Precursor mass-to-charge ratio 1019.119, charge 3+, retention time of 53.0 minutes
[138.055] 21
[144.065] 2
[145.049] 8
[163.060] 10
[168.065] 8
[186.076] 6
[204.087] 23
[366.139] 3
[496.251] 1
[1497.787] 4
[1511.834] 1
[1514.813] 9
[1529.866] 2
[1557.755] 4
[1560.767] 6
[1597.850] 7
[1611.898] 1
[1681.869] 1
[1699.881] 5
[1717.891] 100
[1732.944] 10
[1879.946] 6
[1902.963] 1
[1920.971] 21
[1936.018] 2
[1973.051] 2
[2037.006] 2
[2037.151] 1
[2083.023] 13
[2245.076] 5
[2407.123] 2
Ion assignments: no ion series assigned
Hits: unknown
Observed mass: 3054.335 Da

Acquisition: The sample was prepared from Rattus norvegicus. Conditions of this sample: material: hippocampus; time: aged (70 weeks old at start); tmt mix: ethanol gavage and water gavage rats; fraction: 23. The proteins underwent trypsin digestion. Mass spectrometer used: Q Exactive HF.